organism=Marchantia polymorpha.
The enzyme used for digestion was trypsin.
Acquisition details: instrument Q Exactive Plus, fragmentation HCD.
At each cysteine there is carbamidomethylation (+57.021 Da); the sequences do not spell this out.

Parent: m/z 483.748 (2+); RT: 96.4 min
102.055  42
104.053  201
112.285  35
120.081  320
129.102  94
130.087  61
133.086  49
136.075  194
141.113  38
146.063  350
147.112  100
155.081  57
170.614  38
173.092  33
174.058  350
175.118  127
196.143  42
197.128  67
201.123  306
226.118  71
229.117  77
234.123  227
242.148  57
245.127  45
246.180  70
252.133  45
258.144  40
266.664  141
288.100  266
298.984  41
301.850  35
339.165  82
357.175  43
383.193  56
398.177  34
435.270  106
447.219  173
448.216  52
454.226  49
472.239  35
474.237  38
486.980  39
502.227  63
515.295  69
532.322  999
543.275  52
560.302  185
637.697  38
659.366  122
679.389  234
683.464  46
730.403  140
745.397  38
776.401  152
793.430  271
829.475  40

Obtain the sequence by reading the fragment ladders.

The uncharged mass of the precursor at m/z 483.748 (2+) is 965.481 Da.

y ladder, starting at 19.018 for water plus a proton, read from the C-terminus:
y1 175.118: +156.100 = R
y3 435.270: +260.152 = a mass that would fit F + L/I
y4 532.322: +97.052 = P
y5 679.389: +147.067 = F
y6 793.430: +114.041 = N
Mass difference, last y ion to MH+: 173.06 = M with the terminal +42.01

b-ion series, N-terminus onward, starting at 1.007 (a proton):
b1 174.058: +173.051 = M with the terminal +42.01
b2 288.100: +114.042 = N

That gives [Acetyl]-MNFP[260.152 Da]R; these steps do not settle the rest.

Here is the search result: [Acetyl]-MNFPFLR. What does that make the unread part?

260.152: FL, 260.152 by calculation
Whole peptide: calculated 965.479 Da, measured 965.481.

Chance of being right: 99%
Peak labels: y4 = 532.322 | b1 = 174.058 | a1 = 146.063 | immonium F = 120.081 | y6 = 793.430 | b2 = 288.100 | y5 = 679.389 | immonium M = 104.053 | y6-NH3 = 776.401 | y4++ = 266.664 | y1 = 175.118 | y3 = 435.270 | y4-NH3 = 515.295 | internal FP = 245.127
Probable second peptide in the scan: DLATAFVAVLGNEK, charge 3, m/z 483.27; its peaks: y1 = 147.112 | b2 = 229.117 | y4 = 447.219 | b5 = 472.239 | y5 = 560.302 | y6 = 659.366 | y7 = 730.403 | y8 = 829.475